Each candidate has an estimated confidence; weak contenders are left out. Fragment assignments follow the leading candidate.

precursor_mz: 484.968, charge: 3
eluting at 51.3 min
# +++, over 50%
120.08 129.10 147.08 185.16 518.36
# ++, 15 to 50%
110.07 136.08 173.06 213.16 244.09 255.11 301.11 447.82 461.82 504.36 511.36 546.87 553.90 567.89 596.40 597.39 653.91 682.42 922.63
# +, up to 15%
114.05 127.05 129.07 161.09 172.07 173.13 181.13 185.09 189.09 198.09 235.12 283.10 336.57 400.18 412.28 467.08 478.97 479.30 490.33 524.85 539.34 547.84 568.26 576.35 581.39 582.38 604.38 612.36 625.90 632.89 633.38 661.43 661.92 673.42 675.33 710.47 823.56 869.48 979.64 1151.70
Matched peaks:
147.08 → y2
114.05 → b1
185.09 → b2
582.38 → b5
710.47 → b6
823.56 → b7
412.28 → b7^2+
922.63 → b8
461.82 → b8^2+
518.36 → b9^2+
567.89 → b10^2+
596.40 → b11^2+
653.91 → b12^2+
682.42 → b13^2+
129.07 → y2-H2O
244.09 → y3-H2O
301.11 → y4-H2O
400.18 → y5-H2O
625.90 → y12-H2O^2+
661.43 → y13-H2O^2+
661.92 → y13-NH3^2+
673.42 → b13-H2O^2+
478.97 → precursor-H2O^3+
173.06 → int GD
185.16 → int LV-CO
213.16 → int LV
479.30 → precursor-H2O^3+ isotope
Proposed peptide: (+42.01)-AAIRKKLVIVGDGA
Reliability: 99%
Chemical formula: C65H117N19O18
Calculated monoisotopic mass: 1451.8824 Da
Explained intensity: 51%
Bond coverage: 11 of 13

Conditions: Species in the dataset: Escherichia coli and Homo sapiens. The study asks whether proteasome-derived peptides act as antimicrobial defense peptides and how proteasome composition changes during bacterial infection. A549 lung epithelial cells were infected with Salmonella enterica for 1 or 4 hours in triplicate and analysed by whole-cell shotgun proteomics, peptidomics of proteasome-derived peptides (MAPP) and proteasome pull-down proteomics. Recorded for this sample: strain: A549; material: cells. The peptides under study were measured in the absence of a protease digestion step. Instrument used: Orbitrap Exploris 480. Fragmentation used: HCD.